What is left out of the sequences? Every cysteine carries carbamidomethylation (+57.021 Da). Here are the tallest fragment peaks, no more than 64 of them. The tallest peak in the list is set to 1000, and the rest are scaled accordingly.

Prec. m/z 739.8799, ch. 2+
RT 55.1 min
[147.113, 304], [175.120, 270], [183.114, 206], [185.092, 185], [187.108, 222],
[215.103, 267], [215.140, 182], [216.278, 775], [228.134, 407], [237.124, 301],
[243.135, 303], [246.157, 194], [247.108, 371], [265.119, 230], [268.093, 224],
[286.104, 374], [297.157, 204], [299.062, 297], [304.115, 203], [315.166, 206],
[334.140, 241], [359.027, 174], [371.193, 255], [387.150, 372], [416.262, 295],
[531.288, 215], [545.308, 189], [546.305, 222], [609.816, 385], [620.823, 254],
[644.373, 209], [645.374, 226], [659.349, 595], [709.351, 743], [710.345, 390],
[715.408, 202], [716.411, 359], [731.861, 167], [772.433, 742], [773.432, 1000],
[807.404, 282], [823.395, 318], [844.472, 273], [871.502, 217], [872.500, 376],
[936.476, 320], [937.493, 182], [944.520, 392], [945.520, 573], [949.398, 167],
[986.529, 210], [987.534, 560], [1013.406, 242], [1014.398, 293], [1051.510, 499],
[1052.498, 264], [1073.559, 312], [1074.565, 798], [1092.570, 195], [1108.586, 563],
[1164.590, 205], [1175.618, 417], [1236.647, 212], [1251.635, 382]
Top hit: INSLDLNPSQSYK - 0.99
Calculated mass: 1477.7413 Da
Share of listed intensity explained: 15%
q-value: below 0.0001
Measured neutral mass: 1477.745 Da
Order not fixed by the main ion series: I1-N2, P8-Y12
Fragment assignments: 147.11 (y1); 228.13 (b2); 297.16 (b3-H2O); 315.17 (b3); 709.35 (y6); 823.40 (y7); 936.48 (y8); 1051.51 (y9); 1164.59 (y10)

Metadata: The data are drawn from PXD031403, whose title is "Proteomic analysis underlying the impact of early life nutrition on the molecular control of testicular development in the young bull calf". organism=Bos taurus. Experimental condition: material: testes parenchyma. For digestion, trypsin was used. The instrument was Q Exactive, and the fragmentation method was HCD.